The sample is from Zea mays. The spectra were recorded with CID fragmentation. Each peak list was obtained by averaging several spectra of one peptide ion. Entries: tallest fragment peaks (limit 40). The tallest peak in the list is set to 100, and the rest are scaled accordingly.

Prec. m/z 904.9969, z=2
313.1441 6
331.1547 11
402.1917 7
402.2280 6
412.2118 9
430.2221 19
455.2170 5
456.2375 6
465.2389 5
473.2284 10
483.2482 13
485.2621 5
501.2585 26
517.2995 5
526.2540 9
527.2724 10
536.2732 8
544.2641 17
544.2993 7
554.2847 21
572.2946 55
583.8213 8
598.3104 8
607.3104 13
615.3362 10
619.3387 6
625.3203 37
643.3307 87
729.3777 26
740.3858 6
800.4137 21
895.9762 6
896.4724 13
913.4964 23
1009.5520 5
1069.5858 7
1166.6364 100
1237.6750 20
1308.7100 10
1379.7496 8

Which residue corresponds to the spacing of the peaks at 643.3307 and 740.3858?
A difference of 97.0551 is observed; it matches proline (P), residue mass 97.0528.

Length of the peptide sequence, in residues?
20 residues in total.

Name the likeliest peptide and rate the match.
- ASTAVAAAPGVLAPDATAVR, 99%

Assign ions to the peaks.
517.2995 is y5 | 729.3777 is y7 | 800.4137 is y8 | 913.4964 is y9 | 1069.5858 is y11 | 1166.6364 is y12 | 583.8213 is y12^2 | 1237.6750 is y13 | 619.3387 is y13^2 | 1308.7100 is y14 | 1379.7496 is y15 | 331.1547 is b4 | 430.2221 is b5 | 501.2585 is b6 | 572.2946 is b7 | 643.3307 is b8 | 740.3858 is b9 | 896.4724 is b11 | 1009.5520 is b12 | 313.1441 is b4-H2O | 412.2118 is b5-H2O | 483.2482 is b6-H2O | 554.2847 is b7-H2O | 625.3203 is b8-H2O | 402.2280 is a5 | 544.2993 is a7 | 615.3362 is a8 | 895.9762 is parent-H2O^2

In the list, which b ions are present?
b4, b5, b6, b7, b8, b9, b11 and b12.

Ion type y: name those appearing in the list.
y5, y7, y8, y9, y11, y12, y13, y14 and y15.

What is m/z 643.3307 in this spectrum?
m/z 643.3307 is b8: the first 8 residues (ASTAVAAA), charge 1+.